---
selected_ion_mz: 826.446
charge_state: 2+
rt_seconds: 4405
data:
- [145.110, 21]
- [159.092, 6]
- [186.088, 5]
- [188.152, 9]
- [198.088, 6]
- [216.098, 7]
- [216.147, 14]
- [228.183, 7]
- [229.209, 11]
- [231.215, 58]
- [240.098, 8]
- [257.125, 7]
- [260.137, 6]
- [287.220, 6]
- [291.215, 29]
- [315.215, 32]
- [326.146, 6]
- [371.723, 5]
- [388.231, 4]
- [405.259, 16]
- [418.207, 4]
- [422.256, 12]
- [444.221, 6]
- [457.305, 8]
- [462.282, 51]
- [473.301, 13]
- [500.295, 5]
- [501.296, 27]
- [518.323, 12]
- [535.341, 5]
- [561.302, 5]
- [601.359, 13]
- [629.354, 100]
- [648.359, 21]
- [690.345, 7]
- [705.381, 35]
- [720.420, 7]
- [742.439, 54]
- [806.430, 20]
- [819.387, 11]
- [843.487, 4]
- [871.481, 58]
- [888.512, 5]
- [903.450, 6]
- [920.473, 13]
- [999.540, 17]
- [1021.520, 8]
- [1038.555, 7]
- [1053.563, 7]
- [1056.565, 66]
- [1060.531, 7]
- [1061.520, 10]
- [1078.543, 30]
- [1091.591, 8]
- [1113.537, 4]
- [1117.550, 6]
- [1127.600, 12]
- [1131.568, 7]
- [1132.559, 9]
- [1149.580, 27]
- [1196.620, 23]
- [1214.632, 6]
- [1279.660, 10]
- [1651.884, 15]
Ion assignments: 291.215 -> y(1) +K(+144.10); 422.256 -> y(2) +M; 535.341 -> y(3) +L; 720.420 -> y(5) +NA; 1091.591 -> y(8) +EEI; 260.137 -> b(1) +(+144.10)-D; 561.302 -> b(4) +TTV; 690.345 -> b(5) +E; 819.387 -> b(6) +E; 1117.550 -> b(9) +INA; 444.221 -> b(3)-H2O; 1651.884 -> precursor; 145.110 -> whole tag
Peptide candidates:
  (+144.10)-DTTVEEINALMK(+144.10)	90%
Calculated monoisotopic mass: 1650.8742 Da
Explained intensity: 13%
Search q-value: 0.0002
Order taken from the database: T2-V4, N8-A9

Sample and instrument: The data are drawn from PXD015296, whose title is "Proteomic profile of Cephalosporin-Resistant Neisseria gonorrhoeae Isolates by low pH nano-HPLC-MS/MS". The sample was sourced from Neisseria gonorrhoeae. The study compares the whole-cell proteomes of three extended-spectrum cephalosporin-resistant Neisseria gonorrhoeae clinical isolates with the susceptible reference strain ATCC 49226 to explore resistance mechanisms. All four strains were labelled with iTRAQ 4plex, mixed, and fractionated by high-pH reversed-phase chromatography before low-pH nano-LC-MS/MS. Sample conditions: material: cells; medium: GC agar; time: 20 h growth; extract: whole-cell lysate, tryptic peptides; itraq channels: reference strain ATCC 49226 (114) and three cephalosporin-resistant clinical isolates (115, 116, 117). Digestion of the proteins employed trypsin. Acquisition was done on Q Exactive.